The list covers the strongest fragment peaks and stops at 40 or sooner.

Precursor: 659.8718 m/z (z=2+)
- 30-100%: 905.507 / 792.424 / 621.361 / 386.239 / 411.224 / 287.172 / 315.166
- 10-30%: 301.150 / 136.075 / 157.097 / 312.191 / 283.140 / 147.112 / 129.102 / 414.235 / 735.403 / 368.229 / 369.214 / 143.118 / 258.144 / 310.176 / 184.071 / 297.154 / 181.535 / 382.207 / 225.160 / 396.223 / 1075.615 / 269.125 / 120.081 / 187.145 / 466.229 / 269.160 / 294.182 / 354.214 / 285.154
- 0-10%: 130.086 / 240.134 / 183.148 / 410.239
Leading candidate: VGSGIIGNPITYK
Reliability: firm
Chemical formula: C60H99N15O18
Monoisotopic mass: 1317.7293 Da
Matched intensity: 76%
Backbone bonds with an ion: 10 of 12
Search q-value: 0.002
Measured neutral mass: 1317.729 Da
Fragment ions: 129.102 = a(2), 130.086 = y(1)-NH3, 136.075 = immonium Y, 147.112 = y(1), 157.097 = b(2), 240.134 = SGI-H2O internal, 258.144 = SGI internal, 269.125 = GNP internal, 283.140 = b(4)-H2O, 285.154 = IGN internal, 294.182 = PIT-H2O internal, 301.150 = b(4), 310.176 = y(2), 312.191 = PIT internal, 315.166 = GSGI internal, 382.207 = IGNP internal, 386.239 = a(5), 396.223 = b(5)-H2O, 411.224 = y(3), 414.235 = b(5), 621.361 = y(5), 735.403 = y(6), 792.424 = y(7), 905.507 = y(8), 1075.615 = y(10)

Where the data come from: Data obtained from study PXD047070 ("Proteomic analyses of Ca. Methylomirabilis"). Derived from Methylomirabilis (SeqCode). The protein sample was treated with trypsin for digestion. Fragmentation = HCD.